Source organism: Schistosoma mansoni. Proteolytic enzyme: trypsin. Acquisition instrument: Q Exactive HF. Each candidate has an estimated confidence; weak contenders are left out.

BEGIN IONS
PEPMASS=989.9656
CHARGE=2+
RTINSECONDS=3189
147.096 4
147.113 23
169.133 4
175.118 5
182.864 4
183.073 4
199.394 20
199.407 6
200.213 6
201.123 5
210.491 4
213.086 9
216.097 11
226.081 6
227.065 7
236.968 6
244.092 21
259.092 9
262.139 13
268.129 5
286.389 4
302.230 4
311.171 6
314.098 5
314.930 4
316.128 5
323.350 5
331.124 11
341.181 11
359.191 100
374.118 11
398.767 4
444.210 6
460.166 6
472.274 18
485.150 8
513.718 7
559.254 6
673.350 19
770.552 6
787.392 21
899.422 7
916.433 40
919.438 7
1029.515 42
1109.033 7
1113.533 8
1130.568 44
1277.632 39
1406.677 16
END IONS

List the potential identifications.
LSQDEEFTLENSNLPDK
Confidence: 99%

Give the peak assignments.
ion	m/z
y1	147.113
b2	201.123
internal PD	213.086
internal SQ	216.097
internal QD	244.092
internal EE	259.092
y2	262.139
b3-18	311.171
internal SQD	331.124
y3-18	341.181
y3	359.191
internal DEE	374.118
b4	444.210
internal SQDE	460.166
y4	472.274
y6	673.350
y7	787.392
y8	916.433
y9	1029.515
y10-17	1113.533
y10	1130.568
y11	1277.632
y12	1406.677

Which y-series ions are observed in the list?
y1, y2, y3, y4, y6, y7, y8, y9, y10, y11 and y12.

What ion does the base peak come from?
m/z 359.191 is labelled y3, which refers to the last 3 residues (PDK), charge 1+.